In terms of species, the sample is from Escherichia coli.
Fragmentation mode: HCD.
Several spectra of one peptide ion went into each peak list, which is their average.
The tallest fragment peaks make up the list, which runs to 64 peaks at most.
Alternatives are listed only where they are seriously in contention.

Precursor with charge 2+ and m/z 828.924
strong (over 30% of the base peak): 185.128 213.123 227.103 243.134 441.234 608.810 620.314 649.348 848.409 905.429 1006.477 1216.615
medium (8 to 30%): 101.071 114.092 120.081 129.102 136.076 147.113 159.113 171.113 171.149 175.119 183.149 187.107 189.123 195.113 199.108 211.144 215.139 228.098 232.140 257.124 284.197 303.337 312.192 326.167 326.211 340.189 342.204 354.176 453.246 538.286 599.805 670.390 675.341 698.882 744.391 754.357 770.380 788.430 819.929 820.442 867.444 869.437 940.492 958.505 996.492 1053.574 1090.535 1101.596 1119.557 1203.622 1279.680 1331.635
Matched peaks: y(1) at 175.119 | y(2) at 232.140 | y(5) at 620.314 | y(7) at 848.409 | y(8) at 905.429 | y(9) at 1006.477 | y(10) at 1119.557 | y(11) at 1216.615 | y(11)(2+) at 608.810 | y(12) at 1331.635 | b(2) at 213.123 | b(3) at 326.211 | b(4) at 441.234 | b(5) at 538.286 | y(11)-18(2+) at 599.805 | b(2)-18 at 195.113 | a(1) at 114.092 | a(2) at 185.128 | PL-28 internal at 183.149 | PL internal at 211.144 | LT internal at 215.139 | PLT internal at 312.192 | LDP internal at 326.167 | imm(Q) at 101.071 | imm(Y) at 136.076
Top candidate: [Acetyl]-VALDPLTGPMPYQGR, probability 99%
Modifications: acetylation on the N-terminus
Formula: C74H117N19O22S
Protein match: Succinate--CoA ligase [ADP-forming] subunit beta (sucC, P0A836)
Stretches of unproven order: V1-A2, P9-M10, P11-Q13